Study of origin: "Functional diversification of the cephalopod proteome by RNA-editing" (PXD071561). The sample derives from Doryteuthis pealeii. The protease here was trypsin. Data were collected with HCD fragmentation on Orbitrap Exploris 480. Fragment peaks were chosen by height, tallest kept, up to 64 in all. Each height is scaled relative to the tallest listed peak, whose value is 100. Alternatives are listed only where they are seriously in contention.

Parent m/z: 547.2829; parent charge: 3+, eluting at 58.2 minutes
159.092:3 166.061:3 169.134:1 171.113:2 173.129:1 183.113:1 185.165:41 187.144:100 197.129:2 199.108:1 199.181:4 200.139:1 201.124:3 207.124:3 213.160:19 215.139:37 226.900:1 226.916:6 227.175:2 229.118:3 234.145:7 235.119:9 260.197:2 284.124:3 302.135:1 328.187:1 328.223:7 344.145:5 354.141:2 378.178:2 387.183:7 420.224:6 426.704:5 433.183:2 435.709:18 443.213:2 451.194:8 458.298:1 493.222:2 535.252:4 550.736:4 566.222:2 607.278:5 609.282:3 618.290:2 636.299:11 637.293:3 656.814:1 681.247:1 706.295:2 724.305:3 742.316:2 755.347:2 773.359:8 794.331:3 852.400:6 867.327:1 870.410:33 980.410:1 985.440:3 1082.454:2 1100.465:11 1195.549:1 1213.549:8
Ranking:
- TLLVIDDPHTDWSK (confidence 0.99)
Precursor mass error: +0.9 ppm
Explained intensity: 90%
Bonds covered: 11 of 13
Precursor neutral mass: 1638.827 Da
Order not shown by the fragments: T1-L2, S13-K14
Marked peaks:
159.092	immonium W
185.165	internal LV-CO
187.144	a2
197.129	b2-H2O
199.181	internal LL-CO
201.124	internal ID-CO
207.124	internal PH-CO
213.160	internal LV
215.139	b2
227.175	internal LL
229.118	internal ID
234.145	y2
235.119	internal PH
328.187	internal VID
328.223	b3
344.145	internal IDD
354.141	internal HTD
378.178	y6-H2O++
387.183	y6++
420.224	y3
426.704	y7-H2O++
435.709	y7++
443.213	internal VIDD
451.194	internal DPHT
493.222	y8++
535.252	y4
550.736	y9++
607.278	y10++
618.290	y5-H2O
636.299	y5
656.814	y11++
724.305	internal PHTDWS
755.347	y6-H2O
773.359	y6
852.400	y7-H2O
870.410	y7
985.440	y8
1082.454	y9-H2O
1100.465	y9
1195.549	y10-H2O
1213.549	y10